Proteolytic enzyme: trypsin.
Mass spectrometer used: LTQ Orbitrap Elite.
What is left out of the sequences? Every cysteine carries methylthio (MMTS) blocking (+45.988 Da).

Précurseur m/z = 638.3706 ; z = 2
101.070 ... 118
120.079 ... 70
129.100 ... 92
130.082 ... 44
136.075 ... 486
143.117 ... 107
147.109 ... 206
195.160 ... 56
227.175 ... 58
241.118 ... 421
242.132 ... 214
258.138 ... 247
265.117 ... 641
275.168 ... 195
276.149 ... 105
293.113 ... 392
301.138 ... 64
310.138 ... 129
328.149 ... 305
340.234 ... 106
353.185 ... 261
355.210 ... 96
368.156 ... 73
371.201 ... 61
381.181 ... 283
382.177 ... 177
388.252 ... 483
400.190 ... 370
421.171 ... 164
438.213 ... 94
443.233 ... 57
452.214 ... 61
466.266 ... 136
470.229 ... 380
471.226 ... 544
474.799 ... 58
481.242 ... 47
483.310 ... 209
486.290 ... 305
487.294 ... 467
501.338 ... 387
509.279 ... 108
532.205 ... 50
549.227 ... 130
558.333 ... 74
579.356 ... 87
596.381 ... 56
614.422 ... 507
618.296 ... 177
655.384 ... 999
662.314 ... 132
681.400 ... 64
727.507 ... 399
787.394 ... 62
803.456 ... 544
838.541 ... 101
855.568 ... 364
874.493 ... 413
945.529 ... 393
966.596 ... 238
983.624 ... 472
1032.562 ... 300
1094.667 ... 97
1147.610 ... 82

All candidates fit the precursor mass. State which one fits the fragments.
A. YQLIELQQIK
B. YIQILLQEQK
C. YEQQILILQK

Choice C (YEQQILILQK). Per candidate, the matched b and y ions number 1 for A, 1 for B and 11 for C.

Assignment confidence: 0.99
Fragment assignments:
- 275.17: y2
- 388.25: y3
- 501.34: y4
- 614.42: y5
- 727.51: y6
- 855.57: y7
- 983.62: y8
- 293.11: b2
- 421.17: b3
- 549.23: b4
- 662.31: b5
- 129.10: y1-H2O
- 838.54: y7-NH3
- 966.60: y8-NH3
- 1094.67: y9-H2O
- 532.21: b4-NH3
- 265.12: a2
- 101.07: immonium Q
- 136.08: immonium Y